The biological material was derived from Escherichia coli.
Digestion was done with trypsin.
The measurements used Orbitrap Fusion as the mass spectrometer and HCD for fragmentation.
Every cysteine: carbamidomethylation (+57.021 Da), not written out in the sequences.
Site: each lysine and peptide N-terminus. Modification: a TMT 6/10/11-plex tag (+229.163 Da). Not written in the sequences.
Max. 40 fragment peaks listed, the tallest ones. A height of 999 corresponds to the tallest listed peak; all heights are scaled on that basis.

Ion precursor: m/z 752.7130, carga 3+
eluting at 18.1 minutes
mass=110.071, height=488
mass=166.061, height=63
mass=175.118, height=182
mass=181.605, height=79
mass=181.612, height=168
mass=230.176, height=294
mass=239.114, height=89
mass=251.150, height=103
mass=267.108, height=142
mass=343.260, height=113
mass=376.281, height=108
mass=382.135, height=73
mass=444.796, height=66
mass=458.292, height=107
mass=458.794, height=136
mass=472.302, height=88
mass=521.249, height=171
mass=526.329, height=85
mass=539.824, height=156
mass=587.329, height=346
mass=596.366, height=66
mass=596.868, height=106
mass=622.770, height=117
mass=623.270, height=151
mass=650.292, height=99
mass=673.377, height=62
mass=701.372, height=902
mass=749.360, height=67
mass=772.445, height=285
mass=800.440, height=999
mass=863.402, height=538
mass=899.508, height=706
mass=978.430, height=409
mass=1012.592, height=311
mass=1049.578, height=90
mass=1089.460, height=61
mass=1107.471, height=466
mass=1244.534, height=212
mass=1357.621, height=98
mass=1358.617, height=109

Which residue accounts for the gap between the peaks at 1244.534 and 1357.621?
The residue mass of leucine or isoleucine (L/I) is 113.084, which matches the gap of 113.087.

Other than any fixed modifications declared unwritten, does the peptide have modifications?
Yes. On the peptide: deamidation on N10.

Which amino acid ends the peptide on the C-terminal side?
Arginine, i.e. R.

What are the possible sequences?
- IEDNVVIHEN(deam)NVENMTR (confidence 0.98)

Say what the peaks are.
y1 = 175.12, y4 = 521.25, y5 = 650.29, y6 = 749.36, y7 = 863.40, y8 = 978.43, y9 = 1107.47, y10 = 1244.53, y10^2+ = 622.77, y11 = 1357.62, b1 = 343.26, b2 = 472.30, b3 = 587.33, b4 = 701.37, b5 = 800.44, b6 = 899.51, b7 = 1012.59, y9-H2O = 1089.46, a4 = 673.38, a5 = 772.45, int. HE-CO = 239.11, int. IH = 251.15, int. HE = 267.11, int. HEN(deam) = 382.14, imm H = 110.07, y10^2+ iso1 = 623.27, y11 iso1 = 1358.62

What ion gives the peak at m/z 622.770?
Identity of m/z 622.770: y10^2+ - the last 10 residues (HENNVENMTR), charge 2+.

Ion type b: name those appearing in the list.
b1, b2, b3, b4, b5, b6 and b7.

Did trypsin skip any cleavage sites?
No missed cleavages.